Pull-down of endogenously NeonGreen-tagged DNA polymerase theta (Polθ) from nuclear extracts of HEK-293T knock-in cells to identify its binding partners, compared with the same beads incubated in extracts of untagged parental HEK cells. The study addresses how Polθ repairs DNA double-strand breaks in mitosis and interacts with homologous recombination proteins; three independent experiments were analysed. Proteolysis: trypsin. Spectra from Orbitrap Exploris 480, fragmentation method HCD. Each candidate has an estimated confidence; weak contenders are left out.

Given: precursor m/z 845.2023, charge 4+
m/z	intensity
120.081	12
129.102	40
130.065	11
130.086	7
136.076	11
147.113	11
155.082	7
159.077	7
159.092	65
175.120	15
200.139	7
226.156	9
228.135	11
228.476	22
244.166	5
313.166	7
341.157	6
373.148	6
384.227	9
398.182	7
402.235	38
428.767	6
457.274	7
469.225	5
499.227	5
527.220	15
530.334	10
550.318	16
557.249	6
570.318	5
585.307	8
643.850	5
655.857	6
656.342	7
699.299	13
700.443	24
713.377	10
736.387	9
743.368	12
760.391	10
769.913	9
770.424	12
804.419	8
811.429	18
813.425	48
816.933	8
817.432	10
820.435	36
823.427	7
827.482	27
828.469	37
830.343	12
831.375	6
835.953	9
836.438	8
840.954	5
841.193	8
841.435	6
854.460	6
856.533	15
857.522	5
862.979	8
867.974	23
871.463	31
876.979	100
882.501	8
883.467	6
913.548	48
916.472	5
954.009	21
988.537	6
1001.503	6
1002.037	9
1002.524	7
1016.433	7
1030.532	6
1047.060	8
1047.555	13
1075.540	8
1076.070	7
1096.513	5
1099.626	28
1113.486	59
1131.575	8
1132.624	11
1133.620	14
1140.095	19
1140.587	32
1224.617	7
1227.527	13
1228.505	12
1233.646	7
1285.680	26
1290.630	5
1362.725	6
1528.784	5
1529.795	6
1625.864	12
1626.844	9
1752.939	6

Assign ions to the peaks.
{"129.102": "y1-H2O", "130.086": "y1-NH3", "147.113": "y1", "155.082": "int(PG)", "159.077": "int(AS)", "159.092": "imm(W)", "200.139": "y2-H2O", "226.156": "int(KP)", "373.148": "int(WGE)", "384.227": "y4-H2O", "398.182": "int(PGWG)", "402.235": "y4", "428.767": "y9 2+", "457.274": "y10 2+", "530.334": "y5", "550.318": "y11 2+", "585.307": "b5", "655.857": "b12 2+", "656.342": "b6", "700.443": "y7", "713.377": "b13 2+", "736.387": "y14 2+", "743.368": "b7", "760.391": "b21 3+", "769.913": "b14 2+", "804.419": "y16-H2O 2+", "811.429": "b15-H2O 2+", "813.425": "y16 2+", "820.435": "b15 2+", "836.438": "y24 3+", "840.954": "parent-NH3 4+", "841.435": "b23 3+", "856.533": "y9", "867.974": "b16-H2O 2+", "871.463": "b8", "876.979": "b16 2+", "913.548": "y10", "954.009": "b18 2+", "1047.060": "b19 2+", "1047.555": "b19 2+ isotope", "1099.626": "y11", "1131.575": "b21-NH3 2+", "1140.095": "b21 2+", "1140.587": "b21 2+ isotope", "1224.617": "b22-NH3 2+", "1285.680": "y13", "1528.784": "y15", "1529.795": "y15 isotope", "1625.864": "y16", "1752.939": "b16"}

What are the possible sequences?
REAVEASKPKDVDLTLPGWGEWGGVGLKPSAK
Conf.: almost certain